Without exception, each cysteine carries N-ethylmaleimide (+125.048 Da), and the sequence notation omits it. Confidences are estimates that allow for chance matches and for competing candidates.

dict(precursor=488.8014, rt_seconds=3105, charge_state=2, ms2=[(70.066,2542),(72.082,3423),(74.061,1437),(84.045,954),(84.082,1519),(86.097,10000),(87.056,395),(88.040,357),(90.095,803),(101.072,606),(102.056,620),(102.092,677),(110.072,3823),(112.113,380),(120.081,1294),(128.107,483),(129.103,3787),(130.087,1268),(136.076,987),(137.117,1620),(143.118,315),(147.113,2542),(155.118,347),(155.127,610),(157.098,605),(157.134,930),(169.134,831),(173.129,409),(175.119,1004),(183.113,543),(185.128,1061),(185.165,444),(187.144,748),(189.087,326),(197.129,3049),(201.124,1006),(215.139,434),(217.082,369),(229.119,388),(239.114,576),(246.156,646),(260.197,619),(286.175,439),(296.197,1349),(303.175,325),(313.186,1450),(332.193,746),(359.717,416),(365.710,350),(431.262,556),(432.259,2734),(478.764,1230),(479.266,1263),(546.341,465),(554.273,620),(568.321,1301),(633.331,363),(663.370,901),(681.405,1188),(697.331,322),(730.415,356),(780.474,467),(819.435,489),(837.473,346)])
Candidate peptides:
- (+26.02)-LGVLHVGQK (confidence 0.65)
Neutral mass: 975.588 Da
Matched peaks: Imm-V (72.082) | Imm-Q-NH3 (84.045) | Imm-K-NH3 (84.082) | Imm-L/I (86.097) | Imm-Q (101.072) | Imm-H (110.072) | a1+ (112.113) | y1-H2O+ (129.103) | y1-NH3+ (130.087) | y1+ (147.113) | int. GV (157.098) | a2+ (169.134) | b2+ (197.129) | b3+ (296.197) | y3+ (332.193) | y4+ (431.262) | b5+ (546.341) | y5+ (568.321) | y6+ (681.405) | y7+ (780.474)

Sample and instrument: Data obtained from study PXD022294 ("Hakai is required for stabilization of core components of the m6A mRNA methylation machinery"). Sample origin: Drosophila melanogaster. Conditions of this sample: strain: S2R+; material: cells; silac mix: Hakai knockdown (heavy) vs lacZ control knockdown (light), forward. Enzyme used for proteolysis: trypsin. The peptide ions were fragmented by HCD; the mass spectrometer was Q Exactive Plus.